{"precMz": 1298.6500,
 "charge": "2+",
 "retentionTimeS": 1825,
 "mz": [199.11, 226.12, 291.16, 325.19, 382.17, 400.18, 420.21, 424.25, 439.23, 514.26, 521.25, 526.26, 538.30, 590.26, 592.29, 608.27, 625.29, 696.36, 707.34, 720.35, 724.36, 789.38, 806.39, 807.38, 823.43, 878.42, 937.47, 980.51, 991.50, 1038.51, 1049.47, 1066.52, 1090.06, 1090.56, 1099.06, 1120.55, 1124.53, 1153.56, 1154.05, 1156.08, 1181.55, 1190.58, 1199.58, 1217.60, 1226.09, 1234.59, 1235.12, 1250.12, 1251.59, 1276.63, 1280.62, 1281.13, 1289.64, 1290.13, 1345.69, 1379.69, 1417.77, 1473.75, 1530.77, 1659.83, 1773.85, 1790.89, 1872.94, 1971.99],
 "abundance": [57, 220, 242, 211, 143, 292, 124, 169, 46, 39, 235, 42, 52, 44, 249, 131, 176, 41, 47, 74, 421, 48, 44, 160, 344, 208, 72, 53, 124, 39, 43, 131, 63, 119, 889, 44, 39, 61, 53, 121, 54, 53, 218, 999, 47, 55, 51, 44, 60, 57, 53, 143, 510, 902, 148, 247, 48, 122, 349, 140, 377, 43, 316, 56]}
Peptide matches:
1. PTSNPQVVNEGGAKPELASQATEGSK (99%)
Chemical formula: C108H178N32O42
Precursor mass error: +3.0 ppm
Matched intensity: 92%
Protein match: THUMP domain-containing protein 1 (THUMPD1, Q9NXG2)
Observed mass: 2595.285 Da
Order not shown by the fragments: P5-Q6, G12-A13, G24-K26
Ion assignments: y12 = 1217.60, precursor-NH3++ = 1290.13, y22++ = 1099.06, precursor-H2O++ = 1289.64, b7 = 724.36, y18 = 1773.85, y16 = 1530.77, b8 = 823.43, y19 = 1872.94, b4 = 400.18, y6 = 592.29, b14 = 1379.69, y3 = 291.16, y5 = 521.25, int(PQ) = 226.12, y24++ = 1199.58, int(PQV) = 325.19, y9 = 878.42, b6 = 625.29, int(PQVV) = 424.25, y8 = 807.38, y13 = 1345.69, b4-H2O = 382.17, y17 = 1659.83, b6-NH3 = 608.27, b10 = 1066.52, y10 = 991.50, y4 = 420.21, y15 = 1473.75, y23++ = 1156.08, y22-NH3++ = 1090.56, y7 = 720.35, b9 = 937.47, y22-H2O++ = 1090.06, b23++ = 1153.56, b13 = 1251.59, b2 = 199.11, y20 = 1971.99, y24-H2O++ = 1190.58, int(PQVVN) = 538.30, y8-H2O = 789.38, b7-NH3 = 707.34, int(NPQV) = 439.23, b8-NH3 = 806.39, y25++ = 1250.12, y11 = 1120.55, b21++ = 1038.51

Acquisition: The biological material was derived from Homo sapiens. The digestion used trypsin. These are HCD spectra.